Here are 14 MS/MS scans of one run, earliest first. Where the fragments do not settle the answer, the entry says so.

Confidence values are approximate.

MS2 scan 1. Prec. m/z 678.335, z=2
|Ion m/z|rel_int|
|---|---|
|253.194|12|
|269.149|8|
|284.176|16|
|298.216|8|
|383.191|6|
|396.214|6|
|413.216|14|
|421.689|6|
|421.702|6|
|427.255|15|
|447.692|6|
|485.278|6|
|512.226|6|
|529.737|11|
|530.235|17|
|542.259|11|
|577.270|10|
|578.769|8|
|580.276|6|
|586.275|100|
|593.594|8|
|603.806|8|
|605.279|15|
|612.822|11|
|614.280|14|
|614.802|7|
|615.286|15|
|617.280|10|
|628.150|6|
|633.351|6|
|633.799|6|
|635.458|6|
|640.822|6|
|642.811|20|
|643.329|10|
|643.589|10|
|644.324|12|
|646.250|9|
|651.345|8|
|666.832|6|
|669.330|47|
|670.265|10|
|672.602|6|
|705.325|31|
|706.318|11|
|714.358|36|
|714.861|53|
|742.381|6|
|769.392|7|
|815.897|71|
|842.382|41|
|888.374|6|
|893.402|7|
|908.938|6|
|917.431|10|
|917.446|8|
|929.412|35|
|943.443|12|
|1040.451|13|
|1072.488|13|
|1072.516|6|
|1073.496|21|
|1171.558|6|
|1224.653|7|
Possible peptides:
* ALLESHYEEHK (favoured)
* AILESHYEEHK (outside chance)
Mass alone cannot separate the I and L versions.
Ion assignments, taking the likeliest candidate: {"y2": 284.176, "y3": 413.216, "y4": 542.259, "y5": 705.325, "y6": 842.382, "y6²⁺": 421.689, "y7": 929.412, "y8²⁺": 529.737, "y9": 1171.558, "y9²⁺": 586.275, "y10²⁺": 642.811, "b3": 298.216, "b4": 427.255, "b6": 651.345, "b8": 943.443, "b9": 1072.488, "b10²⁺": 605.279, "y8-H2O": 1040.451, "y9-H2O²⁺": 577.270, "y10-H2O²⁺": 633.799, "precursor-H2O²⁺": 669.330}

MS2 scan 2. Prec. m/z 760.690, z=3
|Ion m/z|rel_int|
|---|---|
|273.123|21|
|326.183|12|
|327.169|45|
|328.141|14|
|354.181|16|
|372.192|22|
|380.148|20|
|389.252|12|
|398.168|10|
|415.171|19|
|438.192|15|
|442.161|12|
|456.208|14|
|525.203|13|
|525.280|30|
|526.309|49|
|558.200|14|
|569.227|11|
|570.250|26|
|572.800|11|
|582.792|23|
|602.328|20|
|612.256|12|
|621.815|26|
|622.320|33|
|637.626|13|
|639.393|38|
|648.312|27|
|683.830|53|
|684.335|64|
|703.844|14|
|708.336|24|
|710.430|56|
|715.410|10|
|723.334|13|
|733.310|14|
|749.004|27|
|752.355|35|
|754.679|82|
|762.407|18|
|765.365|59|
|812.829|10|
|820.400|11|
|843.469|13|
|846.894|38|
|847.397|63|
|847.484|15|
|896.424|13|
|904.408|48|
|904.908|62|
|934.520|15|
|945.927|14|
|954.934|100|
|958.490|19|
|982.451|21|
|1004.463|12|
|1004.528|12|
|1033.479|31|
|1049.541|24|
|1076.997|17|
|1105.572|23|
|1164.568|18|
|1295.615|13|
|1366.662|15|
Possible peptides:
* QSGVTDYYAMDDSHALHLTR (secure)
Monoisotopic mass: 2279.0277 Da
Ion assignments: {"y3": 389.252, "y4": 526.309, "y5": 639.393, "y6": 710.430, "y7": 847.484, "y8": 934.520, "y9": 1049.541, "y9²⁺": 525.280, "y10": 1164.568, "y10²⁺": 582.792, "y11": 1295.615, "y11²⁺": 648.312, "y12": 1366.662, "y12²⁺": 683.830, "y13²⁺": 765.365, "y14²⁺": 846.894, "y15²⁺": 904.408, "y16²⁺": 954.934, "y17²⁺": 1004.463, "b3": 273.123, "b4": 372.192, "y16-H2O²⁺": 945.927, "b4-H2O": 354.181, "b5-NH3": 456.208, "b6-H2O": 570.250, "b7-H2O": 733.310, "precursor-H2O³⁺": 754.679, "internal-TDY": 380.148, "internal-YYA": 398.168, "internal-DYY": 442.161, "y12²⁺ 13C": 684.335, "y14²⁺ 13C": 847.397, "y15²⁺ 13C": 904.908}

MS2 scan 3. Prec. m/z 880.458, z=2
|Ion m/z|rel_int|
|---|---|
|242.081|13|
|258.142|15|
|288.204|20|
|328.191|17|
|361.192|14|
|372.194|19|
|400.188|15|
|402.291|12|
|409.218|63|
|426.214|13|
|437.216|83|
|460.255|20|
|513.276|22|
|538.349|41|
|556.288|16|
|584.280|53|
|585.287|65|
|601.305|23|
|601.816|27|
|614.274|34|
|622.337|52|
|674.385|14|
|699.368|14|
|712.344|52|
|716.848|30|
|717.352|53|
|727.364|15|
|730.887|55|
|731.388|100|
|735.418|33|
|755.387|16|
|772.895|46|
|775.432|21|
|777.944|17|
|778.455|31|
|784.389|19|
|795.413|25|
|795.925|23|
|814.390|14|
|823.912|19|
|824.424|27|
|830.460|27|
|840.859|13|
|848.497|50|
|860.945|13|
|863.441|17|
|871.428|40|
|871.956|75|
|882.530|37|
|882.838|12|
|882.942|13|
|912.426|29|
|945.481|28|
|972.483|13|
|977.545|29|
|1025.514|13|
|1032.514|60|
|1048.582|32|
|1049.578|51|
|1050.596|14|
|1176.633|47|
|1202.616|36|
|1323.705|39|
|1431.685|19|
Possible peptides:
* LAEHFQADLIYNGLR (probable)
Monoisotopic mass: 1758.9053 Da
Ion assignments: {"y2": 288.204, "y5": 622.337, "y6": 735.418, "y7": 848.497, "y14²⁺": 823.912, "b8": 912.426, "b9": 1025.514, "b14-H2O²⁺": 784.389, "precursor-NH3²⁺": 871.956}

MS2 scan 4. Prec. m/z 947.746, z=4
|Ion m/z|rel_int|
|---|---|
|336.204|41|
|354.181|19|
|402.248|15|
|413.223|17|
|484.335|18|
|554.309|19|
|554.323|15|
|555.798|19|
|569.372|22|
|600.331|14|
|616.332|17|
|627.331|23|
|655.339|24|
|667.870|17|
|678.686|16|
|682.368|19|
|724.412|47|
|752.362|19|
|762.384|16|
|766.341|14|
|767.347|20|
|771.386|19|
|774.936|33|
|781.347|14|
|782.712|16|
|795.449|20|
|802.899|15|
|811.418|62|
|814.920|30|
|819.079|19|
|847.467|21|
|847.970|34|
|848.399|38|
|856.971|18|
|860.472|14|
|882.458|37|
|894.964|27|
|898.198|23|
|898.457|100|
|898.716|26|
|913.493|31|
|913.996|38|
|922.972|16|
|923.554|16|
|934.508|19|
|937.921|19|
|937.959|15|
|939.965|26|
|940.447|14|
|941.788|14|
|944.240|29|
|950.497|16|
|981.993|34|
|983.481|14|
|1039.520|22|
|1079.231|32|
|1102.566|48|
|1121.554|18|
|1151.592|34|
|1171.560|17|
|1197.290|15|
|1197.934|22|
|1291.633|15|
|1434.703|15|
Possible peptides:
* VVHFAGALKPWQLTYNPQNEQLSGNLGGQHTVQR (probable)
Monoisotopic mass: 3786.9343 Da
Ion assignments: {"y3": 402.248, "y7²⁺": 413.223, "y8": 882.458, "y12²⁺": 627.331, "y18²⁺": 981.993, "y23²⁺": 1291.633, "y30³⁺": 1102.566, "y31³⁺": 1151.592, "y32³⁺": 1197.290, "y33⁴⁺": 922.972, "b3": 336.204, "b5": 554.309, "b7": 682.368, "b8": 795.449, "b9": 923.554, "b12²⁺": 667.870, "b13²⁺": 724.412, "b14²⁺": 774.936, "b16²⁺": 913.493, "b15-H2O²⁺": 847.467, "b15-NH3²⁺": 847.970, "b16²⁺ 13C": 913.996}

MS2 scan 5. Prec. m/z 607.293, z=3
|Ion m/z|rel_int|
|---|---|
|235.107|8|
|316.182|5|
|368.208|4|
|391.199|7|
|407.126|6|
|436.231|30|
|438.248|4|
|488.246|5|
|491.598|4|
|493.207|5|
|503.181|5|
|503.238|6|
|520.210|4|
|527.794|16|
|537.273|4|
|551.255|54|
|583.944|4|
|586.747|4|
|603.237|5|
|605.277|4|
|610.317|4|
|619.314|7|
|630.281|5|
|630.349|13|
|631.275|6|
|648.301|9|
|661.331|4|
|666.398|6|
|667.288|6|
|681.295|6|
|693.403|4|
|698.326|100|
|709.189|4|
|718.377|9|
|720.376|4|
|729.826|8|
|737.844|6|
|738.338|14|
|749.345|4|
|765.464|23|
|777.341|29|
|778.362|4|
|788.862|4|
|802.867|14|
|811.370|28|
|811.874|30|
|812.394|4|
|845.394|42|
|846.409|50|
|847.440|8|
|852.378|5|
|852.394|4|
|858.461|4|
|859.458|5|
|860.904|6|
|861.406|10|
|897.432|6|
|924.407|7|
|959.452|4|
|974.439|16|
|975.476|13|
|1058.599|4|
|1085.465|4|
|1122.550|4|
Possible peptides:
* VVFKDEQEFFDFNR (secure)
Monoisotopic mass: 1818.8577 Da
Ion assignments: {"y3": 436.231, "y4": 551.255, "y5": 698.326, "y6": 845.394, "y7": 974.439, "y12²⁺": 811.370, "y13²⁺": 860.904, "b6": 718.377, "b8": 975.476, "b8²⁺": 488.246, "b9": 1122.550, "y5-NH3": 681.295, "y8-NH3": 1085.465, "y13-NH3²⁺": 852.394, "internal-FKD": 391.199, "y12²⁺ 13C": 811.874, "y13²⁺ 13C": 861.406}

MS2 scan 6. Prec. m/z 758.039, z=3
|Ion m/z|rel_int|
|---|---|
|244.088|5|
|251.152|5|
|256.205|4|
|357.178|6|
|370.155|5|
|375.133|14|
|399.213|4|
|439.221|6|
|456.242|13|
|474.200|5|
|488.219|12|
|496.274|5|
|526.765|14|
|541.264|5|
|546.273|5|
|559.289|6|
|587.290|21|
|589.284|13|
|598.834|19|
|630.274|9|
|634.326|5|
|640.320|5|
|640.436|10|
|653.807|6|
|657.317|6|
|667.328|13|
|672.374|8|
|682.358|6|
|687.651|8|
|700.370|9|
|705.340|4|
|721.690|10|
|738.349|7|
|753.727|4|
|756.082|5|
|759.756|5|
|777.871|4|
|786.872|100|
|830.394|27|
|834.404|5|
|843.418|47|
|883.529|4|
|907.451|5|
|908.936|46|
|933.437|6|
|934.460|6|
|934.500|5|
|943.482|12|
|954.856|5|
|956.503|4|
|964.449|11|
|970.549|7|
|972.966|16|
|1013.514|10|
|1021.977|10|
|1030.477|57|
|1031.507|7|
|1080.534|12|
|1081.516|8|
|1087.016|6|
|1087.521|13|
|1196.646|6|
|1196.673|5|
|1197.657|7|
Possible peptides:
* VLDQMLPYMTHLYGNPHSR (secure)
Monoisotopic mass: 2271.0929 Da
Ion assignments: {"y3": 399.213, "y6": 667.328, "y7": 830.394, "y8": 943.482, "y9": 1080.534, "y12²⁺": 738.349, "y13²⁺": 786.872, "y14²⁺": 843.418, "y15²⁺": 908.936, "y16²⁺": 972.966, "y17²⁺": 1030.477, "y18²⁺": 1087.016, "b4": 456.242, "b5": 587.290, "b6": 700.370, "y13-H2O²⁺": 777.871, "y14-H2O²⁺": 834.404, "y16-NH3²⁺": 964.449, "y17-NH3²⁺": 1021.977, "b4-NH3": 439.221, "b6-H2O": 682.358, "a5": 559.289, "a6": 672.374, "internal-HL": 251.152, "internal-LDQ": 357.178, "internal-MTH": 370.155, "internal-DQM": 375.133, "internal-LDQM": 488.219, "internal-PYMTH": 630.274, "y18²⁺ 13C": 1087.521}

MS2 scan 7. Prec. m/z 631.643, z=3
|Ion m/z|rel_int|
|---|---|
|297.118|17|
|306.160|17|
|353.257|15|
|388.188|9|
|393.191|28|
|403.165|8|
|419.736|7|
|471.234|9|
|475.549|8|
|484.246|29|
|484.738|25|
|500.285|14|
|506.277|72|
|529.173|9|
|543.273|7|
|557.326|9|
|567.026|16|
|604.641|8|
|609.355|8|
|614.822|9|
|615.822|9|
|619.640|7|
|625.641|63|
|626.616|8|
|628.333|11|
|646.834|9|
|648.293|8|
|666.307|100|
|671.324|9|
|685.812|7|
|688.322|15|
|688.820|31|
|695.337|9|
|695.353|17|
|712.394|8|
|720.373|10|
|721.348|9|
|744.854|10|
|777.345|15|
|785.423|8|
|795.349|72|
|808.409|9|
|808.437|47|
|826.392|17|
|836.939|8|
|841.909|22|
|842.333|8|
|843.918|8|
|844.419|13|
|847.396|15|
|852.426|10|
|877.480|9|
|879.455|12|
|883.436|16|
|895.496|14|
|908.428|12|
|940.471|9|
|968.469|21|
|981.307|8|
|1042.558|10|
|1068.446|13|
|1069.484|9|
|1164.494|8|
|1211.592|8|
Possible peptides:
* QLYLHGIC[Carbamidomethyl]LEC[Carbamidomethyl]LSMR (secure)
Monoisotopic mass: 1891.9107 Da
Ion assignments: {"y2": 306.160, "y3": 393.191, "y4": 506.277, "y5": 666.307, "y6": 795.349, "y7": 908.428, "y11²⁺": 688.322, "y12²⁺": 744.854, "y13²⁺": 826.392, "y5-H2O": 648.293, "y6-H2O": 777.345, "b3-NH3": 388.188, "b4-H2O": 500.285, "b6-NH3": 695.353, "b7-NH3": 808.437, "b8-NH3": 968.469, "b8-H2O²⁺": 484.246, "b8-NH3²⁺": 484.738, "b11-NH3²⁺": 685.812, "precursor-H2O³⁺": 625.641, "internal-C[Carbamidomethyl]LE": 403.165, "internal-YLHG": 471.234}

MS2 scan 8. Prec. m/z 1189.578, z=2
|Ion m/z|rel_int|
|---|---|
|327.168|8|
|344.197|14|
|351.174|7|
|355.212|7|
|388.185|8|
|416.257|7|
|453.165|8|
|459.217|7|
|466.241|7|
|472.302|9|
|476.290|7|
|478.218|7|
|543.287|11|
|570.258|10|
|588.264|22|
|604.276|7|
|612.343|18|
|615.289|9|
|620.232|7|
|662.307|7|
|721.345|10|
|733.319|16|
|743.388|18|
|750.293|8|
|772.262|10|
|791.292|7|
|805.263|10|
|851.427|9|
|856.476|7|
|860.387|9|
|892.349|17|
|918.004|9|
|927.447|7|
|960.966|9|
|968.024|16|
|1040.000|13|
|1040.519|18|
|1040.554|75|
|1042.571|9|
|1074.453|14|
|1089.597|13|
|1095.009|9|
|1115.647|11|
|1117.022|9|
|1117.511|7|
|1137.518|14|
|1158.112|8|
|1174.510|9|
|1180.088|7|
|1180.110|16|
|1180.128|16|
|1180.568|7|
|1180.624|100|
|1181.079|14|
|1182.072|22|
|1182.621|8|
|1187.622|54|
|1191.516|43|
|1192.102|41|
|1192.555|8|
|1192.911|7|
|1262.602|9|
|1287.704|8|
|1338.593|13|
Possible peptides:
* TAQSAEGC[Carbamidomethyl]SSLVFPSLMGSLHAK (probable)
Monoisotopic mass: 2377.1406 Da
Ion assignments: {"y3": 355.212, "y6": 612.343, "y7": 743.388, "y8": 856.476, "y10": 1040.554, "y11": 1187.622, "b4": 388.185, "b5": 459.217, "b6": 588.264, "b9": 892.349, "b12": 1191.516, "b13": 1338.593, "y21-NH3²⁺": 1095.009, "b6-H2O": 570.258, "b11-H2O": 1074.453, "b12-NH3": 1174.510, "precursor-H2O²⁺": 1180.568, "precursor-NH3²⁺": 1181.079, "internal-VFP": 344.197}

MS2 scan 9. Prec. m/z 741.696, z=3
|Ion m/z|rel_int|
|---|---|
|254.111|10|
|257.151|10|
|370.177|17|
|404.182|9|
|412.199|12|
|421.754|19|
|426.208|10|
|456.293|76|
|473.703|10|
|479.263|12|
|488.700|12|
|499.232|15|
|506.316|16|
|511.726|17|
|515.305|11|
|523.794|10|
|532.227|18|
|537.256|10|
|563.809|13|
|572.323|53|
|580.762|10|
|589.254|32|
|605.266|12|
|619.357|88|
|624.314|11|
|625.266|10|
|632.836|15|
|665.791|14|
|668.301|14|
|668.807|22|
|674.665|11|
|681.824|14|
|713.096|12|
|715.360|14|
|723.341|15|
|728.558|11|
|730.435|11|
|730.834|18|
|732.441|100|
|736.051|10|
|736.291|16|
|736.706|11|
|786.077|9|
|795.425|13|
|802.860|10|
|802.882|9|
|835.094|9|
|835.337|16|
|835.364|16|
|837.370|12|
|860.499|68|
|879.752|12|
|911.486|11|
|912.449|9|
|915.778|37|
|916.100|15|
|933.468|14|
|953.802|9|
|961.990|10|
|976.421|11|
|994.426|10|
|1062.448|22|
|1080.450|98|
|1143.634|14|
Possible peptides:
* C[Carbamidomethyl]QFHYVSASPWQLYPALR (probable)
Monoisotopic mass: 2222.0731 Da
Ion assignments: {"y4": 456.293, "y5": 619.357, "y6": 732.441, "y7": 860.499, "y8²⁺": 523.794, "y9": 1143.634, "y9²⁺": 572.323, "b5": 736.291, "b6": 835.364, "b9": 1080.450, "b10²⁺": 589.254, "b13²⁺": 802.860, "y9-NH3²⁺": 563.809, "b8-NH3²⁺": 488.700, "b9-H2O": 1062.448, "b9-NH3²⁺": 532.227, "internal-PWQ": 412.199, "internal-SPWQ": 499.232}

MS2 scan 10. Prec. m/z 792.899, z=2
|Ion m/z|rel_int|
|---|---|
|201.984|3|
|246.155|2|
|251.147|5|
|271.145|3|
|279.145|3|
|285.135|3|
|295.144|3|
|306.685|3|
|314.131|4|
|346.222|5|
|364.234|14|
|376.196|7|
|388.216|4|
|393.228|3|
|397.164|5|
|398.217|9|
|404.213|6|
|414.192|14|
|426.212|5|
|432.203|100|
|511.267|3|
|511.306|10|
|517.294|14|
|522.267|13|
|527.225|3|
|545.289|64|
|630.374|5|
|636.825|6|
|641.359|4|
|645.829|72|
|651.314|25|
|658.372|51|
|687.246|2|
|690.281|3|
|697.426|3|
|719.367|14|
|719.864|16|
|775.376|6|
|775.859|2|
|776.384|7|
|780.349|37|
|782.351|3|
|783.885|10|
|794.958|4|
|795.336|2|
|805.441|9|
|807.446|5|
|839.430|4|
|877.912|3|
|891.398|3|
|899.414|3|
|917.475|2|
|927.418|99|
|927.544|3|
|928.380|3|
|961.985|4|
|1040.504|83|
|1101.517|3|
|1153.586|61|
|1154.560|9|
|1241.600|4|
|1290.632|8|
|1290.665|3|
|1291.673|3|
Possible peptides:
* FFHLIFEEEFAR (secure)
Monoisotopic mass: 1583.7773 Da
Ion assignments: {"y2": 246.155, "y3": 393.228, "y4": 522.267, "y5": 651.314, "y6": 780.349, "y7": 927.418, "y8": 1040.504, "y9": 1153.586, "y10": 1290.632, "y10²⁺": 645.829, "y11²⁺": 719.367, "b2": 295.144, "b3": 432.203, "b4": 545.289, "b5": 658.372, "b6": 805.441, "y3-NH3": 376.196, "y10-H2O²⁺": 636.825, "b3-H2O": 414.192, "a3": 404.213, "a4": 517.294, "a5": 630.374, "precursor-H2O²⁺": 783.885, "internal-FH": 285.135, "internal-HLI": 364.234, "internal-FHL": 398.217, "internal-FHLI": 511.306, "y11²⁺ 13C": 719.864}

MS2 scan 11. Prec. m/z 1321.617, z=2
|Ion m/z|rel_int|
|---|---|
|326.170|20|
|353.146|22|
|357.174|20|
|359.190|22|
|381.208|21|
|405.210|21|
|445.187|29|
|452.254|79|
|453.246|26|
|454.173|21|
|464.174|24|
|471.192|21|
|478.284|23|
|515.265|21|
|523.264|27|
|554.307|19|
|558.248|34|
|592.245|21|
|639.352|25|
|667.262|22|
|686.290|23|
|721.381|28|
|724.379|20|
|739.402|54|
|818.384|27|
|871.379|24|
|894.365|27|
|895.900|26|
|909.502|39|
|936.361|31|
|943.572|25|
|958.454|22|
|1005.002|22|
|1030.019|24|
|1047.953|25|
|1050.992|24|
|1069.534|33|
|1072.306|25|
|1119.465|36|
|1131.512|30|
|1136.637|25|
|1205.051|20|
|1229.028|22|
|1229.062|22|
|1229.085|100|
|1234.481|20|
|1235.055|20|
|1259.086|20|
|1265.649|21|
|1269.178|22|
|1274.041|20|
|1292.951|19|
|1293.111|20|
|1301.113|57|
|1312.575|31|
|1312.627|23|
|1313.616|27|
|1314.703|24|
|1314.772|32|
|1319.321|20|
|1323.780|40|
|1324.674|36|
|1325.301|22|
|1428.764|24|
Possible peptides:
* ADQEVGMYSHDNIIC[Carbamidomethyl]GITSVAFSK (probable)
Monoisotopic mass: 2641.2152 Da
Ion assignments: {"y3": 381.208, "y4": 452.254, "y7": 739.402, "y9": 909.502, "y10": 1069.534, "b8": 894.365, "b21²⁺": 1131.512, "b22²⁺": 1205.051, "y7-H2O": 721.381, "y12-H2O²⁺": 639.352, "precursor-H2O²⁺": 1312.627, "internal-QEV": 357.174, "internal-GITS": 359.190, "internal-SVAF": 405.210}

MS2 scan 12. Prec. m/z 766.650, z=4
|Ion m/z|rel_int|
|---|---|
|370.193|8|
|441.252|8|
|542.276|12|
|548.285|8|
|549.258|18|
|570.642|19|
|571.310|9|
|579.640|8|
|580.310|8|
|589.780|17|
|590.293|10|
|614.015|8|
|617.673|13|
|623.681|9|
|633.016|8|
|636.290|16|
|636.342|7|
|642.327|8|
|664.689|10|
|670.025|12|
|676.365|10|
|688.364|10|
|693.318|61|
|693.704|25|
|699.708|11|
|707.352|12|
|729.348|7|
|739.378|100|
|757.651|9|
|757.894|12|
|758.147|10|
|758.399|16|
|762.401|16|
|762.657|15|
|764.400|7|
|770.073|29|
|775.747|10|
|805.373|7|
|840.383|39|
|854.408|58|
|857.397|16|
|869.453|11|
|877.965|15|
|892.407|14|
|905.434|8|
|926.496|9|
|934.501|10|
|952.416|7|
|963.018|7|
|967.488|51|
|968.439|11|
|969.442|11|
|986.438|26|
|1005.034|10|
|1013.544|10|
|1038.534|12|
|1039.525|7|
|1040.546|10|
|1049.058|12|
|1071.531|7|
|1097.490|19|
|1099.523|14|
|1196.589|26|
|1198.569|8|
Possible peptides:
* QIHAQEIEELKHANLIGTALDPSNFFK (probable)
Monoisotopic mass: 3062.5825 Da
Ion assignments: {"y3": 441.252, "y5": 642.327, "y6": 739.378, "y6²⁺": 370.193, "y7": 854.408, "y8": 967.488, "y9": 1038.534, "y11": 1196.589, "b6": 707.352, "b13²⁺": 764.400, "b15²⁺": 877.965, "b16²⁺": 934.501, "b17²⁺": 963.018, "b18²⁺": 1013.544, "b19²⁺": 1049.058, "b19³⁺": 699.708, "b21³⁺": 775.747, "y11-NH3²⁺": 590.293, "b15-NH3²⁺": 869.453, "b18-NH3²⁺": 1005.034, "b19-NH3²⁺": 1040.546, "precursor-NH3⁴⁺": 762.401, "precursor-NH3⁴⁺ 13C": 762.657}

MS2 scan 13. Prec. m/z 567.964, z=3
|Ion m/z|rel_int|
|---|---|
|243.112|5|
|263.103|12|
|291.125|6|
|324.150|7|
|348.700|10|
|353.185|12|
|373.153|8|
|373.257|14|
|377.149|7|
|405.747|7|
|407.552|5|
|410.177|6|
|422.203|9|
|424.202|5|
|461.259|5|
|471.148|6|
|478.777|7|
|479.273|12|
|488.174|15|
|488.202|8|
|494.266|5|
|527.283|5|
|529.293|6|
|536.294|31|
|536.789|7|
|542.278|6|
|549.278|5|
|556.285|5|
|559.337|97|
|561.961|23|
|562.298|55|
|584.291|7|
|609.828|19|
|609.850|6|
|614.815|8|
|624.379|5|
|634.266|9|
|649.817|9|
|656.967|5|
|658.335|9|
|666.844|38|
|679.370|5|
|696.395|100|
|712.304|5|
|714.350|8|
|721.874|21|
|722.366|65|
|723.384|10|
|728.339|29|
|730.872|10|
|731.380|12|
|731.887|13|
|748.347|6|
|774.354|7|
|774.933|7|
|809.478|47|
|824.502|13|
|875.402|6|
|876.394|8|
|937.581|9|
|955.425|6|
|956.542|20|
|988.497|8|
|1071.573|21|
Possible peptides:
* QIQNFDFLHWVVR (secure)
Monoisotopic mass: 1700.8787 Da
Ion assignments: {"y3": 373.257, "y4": 559.337, "y5": 696.395, "y5²⁺": 348.700, "y6": 809.478, "y7": 956.542, "y7²⁺": 478.777, "y8": 1071.573, "y8²⁺": 536.294, "y9²⁺": 609.828, "y10²⁺": 666.844, "y11²⁺": 730.872, "y5-NH3": 679.370, "y8-H2O²⁺": 527.283, "y10-NH3²⁺": 658.335, "y11-H2O²⁺": 721.874, "y11-NH3²⁺": 722.366, "b3-NH3": 353.185, "b6-H2O": 728.339, "b7-H2O": 875.402, "b7-NH3": 876.394, "b8-H2O": 988.497, "precursor-H2O³⁺": 561.961, "precursor-NH3³⁺": 562.298, "internal-FD": 263.103, "y11²⁺ 13C": 731.380, "y11²⁺ 13C2": 731.887}

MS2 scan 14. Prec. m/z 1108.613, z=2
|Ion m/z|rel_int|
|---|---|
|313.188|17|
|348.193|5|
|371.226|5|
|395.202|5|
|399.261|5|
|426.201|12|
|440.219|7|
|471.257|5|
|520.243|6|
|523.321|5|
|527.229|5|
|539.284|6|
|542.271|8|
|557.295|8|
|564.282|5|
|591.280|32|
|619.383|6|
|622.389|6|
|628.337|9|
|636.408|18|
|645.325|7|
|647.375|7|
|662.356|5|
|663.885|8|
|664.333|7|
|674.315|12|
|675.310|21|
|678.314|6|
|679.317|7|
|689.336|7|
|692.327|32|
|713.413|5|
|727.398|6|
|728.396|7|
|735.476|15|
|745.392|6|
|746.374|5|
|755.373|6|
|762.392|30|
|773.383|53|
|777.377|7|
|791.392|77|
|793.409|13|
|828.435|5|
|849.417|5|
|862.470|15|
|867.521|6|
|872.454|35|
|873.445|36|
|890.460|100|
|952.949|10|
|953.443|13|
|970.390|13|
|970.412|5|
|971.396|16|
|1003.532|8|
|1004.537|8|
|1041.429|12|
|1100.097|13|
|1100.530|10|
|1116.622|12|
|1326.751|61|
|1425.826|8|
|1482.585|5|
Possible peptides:
* AYLDQTVVPILLQGMSQLAR (uncertain)
* AYLDQTVVPILLQGMSQIAR (uncertain)
Mass alone cannot separate the I and L versions.
Ion assignments, taking the likeliest candidate: {"y7": 762.392, "y9": 1003.532, "y10": 1116.622, "y12²⁺": 663.885, "y13": 1425.826, "y13²⁺": 713.413, "b3": 348.193, "b5": 591.280, "b6": 692.327, "b7": 791.392, "b8": 890.460, "b12": 1326.751, "y5-NH3": 557.295, "b6-H2O": 674.315, "b6-NH3": 675.310, "b7-H2O": 773.383, "b8-H2O": 872.454, "b8-NH3": 873.445, "a6": 664.333, "a8": 862.470, "precursor-NH3²⁺": 1100.097, "internal-QLA": 313.188, "internal-YLDQ": 520.243, "internal-PILLQG": 622.389, "y9 13C": 1004.537}

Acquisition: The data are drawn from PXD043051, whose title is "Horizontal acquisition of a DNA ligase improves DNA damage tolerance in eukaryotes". The sample was prepared from Adineta vaga. The sample: material: whole animal soluble protein extract. The peptides come from proteins digested with trypsin. Instrument for these spectra: timsTOF Pro.